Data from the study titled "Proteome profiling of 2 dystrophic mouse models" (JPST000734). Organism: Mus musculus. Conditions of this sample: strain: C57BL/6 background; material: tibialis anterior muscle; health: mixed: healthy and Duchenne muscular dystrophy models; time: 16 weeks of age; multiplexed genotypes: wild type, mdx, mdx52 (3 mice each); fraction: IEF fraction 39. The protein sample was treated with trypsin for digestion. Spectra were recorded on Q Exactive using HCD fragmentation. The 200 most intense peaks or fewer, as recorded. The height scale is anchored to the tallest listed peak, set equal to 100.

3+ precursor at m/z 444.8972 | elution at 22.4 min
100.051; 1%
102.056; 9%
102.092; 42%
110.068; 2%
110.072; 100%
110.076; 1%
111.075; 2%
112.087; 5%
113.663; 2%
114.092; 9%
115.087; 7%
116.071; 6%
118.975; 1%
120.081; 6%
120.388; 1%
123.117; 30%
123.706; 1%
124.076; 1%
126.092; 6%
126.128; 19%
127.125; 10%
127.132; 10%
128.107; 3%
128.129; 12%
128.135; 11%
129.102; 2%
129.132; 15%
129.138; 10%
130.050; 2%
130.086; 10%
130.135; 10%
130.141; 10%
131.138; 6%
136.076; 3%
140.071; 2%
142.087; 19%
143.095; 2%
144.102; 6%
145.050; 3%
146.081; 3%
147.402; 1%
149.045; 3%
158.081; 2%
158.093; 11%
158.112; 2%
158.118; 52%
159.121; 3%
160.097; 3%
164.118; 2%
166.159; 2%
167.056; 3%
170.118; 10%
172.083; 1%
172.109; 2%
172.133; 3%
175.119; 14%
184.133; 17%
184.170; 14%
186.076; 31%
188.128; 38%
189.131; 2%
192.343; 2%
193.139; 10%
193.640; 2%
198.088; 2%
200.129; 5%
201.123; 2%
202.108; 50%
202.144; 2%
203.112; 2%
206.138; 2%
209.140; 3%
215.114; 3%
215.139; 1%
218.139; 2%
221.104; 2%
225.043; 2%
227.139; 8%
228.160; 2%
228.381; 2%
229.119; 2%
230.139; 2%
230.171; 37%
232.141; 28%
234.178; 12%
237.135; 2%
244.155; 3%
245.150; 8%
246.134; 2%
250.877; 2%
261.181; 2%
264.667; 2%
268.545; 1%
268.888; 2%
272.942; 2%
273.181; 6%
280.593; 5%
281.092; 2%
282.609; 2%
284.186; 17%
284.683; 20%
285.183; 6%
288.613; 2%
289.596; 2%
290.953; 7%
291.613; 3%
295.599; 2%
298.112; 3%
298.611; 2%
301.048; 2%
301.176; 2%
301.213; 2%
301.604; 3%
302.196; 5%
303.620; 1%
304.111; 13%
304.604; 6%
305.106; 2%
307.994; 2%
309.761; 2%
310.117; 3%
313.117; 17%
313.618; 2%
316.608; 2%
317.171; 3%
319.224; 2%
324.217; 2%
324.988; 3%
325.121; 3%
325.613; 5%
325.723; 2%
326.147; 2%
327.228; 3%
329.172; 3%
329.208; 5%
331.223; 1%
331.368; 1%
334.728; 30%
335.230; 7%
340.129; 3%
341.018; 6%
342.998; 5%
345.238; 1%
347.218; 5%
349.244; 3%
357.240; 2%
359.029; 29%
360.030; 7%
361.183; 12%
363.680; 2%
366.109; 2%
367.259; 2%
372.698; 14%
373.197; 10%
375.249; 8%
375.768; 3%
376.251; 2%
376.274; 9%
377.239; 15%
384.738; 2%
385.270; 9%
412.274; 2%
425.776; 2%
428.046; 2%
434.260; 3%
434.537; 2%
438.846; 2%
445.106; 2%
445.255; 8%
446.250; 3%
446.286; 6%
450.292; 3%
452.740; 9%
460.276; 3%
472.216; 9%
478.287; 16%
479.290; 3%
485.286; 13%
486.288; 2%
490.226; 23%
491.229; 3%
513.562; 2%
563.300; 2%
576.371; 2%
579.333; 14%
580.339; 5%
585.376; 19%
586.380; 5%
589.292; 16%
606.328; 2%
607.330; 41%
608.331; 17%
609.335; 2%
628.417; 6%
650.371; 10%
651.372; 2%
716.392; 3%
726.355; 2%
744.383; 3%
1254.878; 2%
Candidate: (tmt)-FTEHVEEGR
ID confidence: 99%
Chemical formula: C55[13C]4H90N15[15N]O19 | Theoretical neutral mass: 1331.6673 Da | Mass error: +1.9 ppm | Bond coverage: 8 of 8 | Protein: Flavin-containing monooxygenase 1 (Fmo1, P50285) | Position in protein: 43-51 | Organism: Mus musculus | Residues whose order the peaks leave open: none
Fragment ions: Imm-E at 102.056, Imm-H at 110.072, Imm-H+i at 111.075, Imm-R-NH3 at 112.087, Imm-F at 120.081, reporter ion at 126.128, reporter ion at 127.125, reporter ion at 127.132, reporter ion at 128.129, reporter ion at 128.135, reporter ion at 129.132, reporter ion at 129.138, reporter ion at 130.135, reporter ion at 130.141, reporter ion at 131.138, y1-NH3 at 158.093, y1 at 175.119, y2-NH3 at 215.114, intact tag at 230.171, y2 at 232.141, a1 at 349.244, y3 at 361.183, y6²⁺ at 363.680, b4²⁺ at 372.698, b4²⁺+i at 373.197, b1 at 377.239, a2 at 450.292, b2-H2O at 460.276, y4-H2O at 472.216, b2 at 478.287, b2+i at 479.290, y4 at 490.226, y4+i at 491.229, a3 at 579.333, a3+i at 580.339, y5 at 589.292, b3 at 607.330, b3+i at 608.331, b3+2i at 609.335, a4 at 716.392, y6 at 726.355, b4 at 744.383